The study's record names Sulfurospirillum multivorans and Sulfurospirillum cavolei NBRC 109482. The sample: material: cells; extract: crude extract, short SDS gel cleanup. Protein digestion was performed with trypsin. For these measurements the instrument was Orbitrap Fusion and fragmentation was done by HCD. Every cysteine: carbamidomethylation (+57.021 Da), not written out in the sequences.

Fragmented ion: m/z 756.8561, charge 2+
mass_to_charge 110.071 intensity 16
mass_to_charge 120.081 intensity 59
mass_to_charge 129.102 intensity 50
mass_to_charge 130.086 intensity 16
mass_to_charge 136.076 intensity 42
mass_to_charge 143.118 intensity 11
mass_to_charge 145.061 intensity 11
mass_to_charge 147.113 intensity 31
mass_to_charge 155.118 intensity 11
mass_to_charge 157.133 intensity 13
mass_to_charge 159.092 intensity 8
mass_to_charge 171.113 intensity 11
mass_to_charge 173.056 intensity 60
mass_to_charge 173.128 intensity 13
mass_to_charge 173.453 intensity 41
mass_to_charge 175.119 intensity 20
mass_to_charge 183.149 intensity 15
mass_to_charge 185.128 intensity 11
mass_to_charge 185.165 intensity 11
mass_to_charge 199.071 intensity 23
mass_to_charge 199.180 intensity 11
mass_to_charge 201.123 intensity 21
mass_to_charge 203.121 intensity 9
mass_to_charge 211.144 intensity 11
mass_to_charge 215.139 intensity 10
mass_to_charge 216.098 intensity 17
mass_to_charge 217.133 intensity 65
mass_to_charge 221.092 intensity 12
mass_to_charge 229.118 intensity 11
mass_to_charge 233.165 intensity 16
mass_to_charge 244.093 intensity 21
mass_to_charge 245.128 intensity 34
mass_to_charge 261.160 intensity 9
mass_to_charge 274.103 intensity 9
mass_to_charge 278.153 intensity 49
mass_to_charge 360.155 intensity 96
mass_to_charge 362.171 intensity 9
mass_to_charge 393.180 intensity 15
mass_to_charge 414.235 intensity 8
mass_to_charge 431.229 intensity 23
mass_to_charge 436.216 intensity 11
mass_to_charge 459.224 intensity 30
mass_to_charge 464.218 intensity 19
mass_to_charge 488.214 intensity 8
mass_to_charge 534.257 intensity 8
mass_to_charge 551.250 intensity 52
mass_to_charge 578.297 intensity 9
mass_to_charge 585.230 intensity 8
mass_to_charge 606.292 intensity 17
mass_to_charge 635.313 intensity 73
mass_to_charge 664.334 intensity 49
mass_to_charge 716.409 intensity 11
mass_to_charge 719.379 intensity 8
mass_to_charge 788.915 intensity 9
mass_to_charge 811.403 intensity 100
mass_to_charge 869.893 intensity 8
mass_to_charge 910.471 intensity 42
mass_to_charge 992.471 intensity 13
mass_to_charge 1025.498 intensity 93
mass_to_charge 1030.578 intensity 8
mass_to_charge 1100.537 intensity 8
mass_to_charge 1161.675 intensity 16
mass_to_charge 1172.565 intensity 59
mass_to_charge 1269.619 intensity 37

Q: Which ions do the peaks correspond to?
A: 147.113 y1 | 278.153 y2 | 393.180 y3 | 464.218 y4 | 551.250 y5 | 664.334 y6 | 811.403 y7 | 910.471 y8 | 1025.498 y9 | 1172.565 y10 | 1269.619 y11 | 635.313 y11 2+ | 173.056 b2 | 244.093 b3 | 488.214 b5 | 129.102 y1-H2O | 130.086 y1-NH3 | 585.230 b6-H2O | 145.061 a2 | 216.098 a3 | 173.128 int LS-CO | 201.123 int LS | 217.133 int PF-CO | 233.165 int FL-CO | 245.128 int PF | 261.160 int FL | 274.103 int SAD | 360.155 int PFD | 362.171 int FDV | 459.224 int PFDV | 606.292 int PFDVF | 719.379 int PFDVFL | 120.081 imm(F)

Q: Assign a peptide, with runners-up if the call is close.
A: N[+0.9840]GAPFDVFLSADMK (strong, 95%)

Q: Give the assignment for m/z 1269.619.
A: The peak at m/z 1269.619 comes from y11, that is, the last 11 residues (PFDVFLSADMK), charge 1+.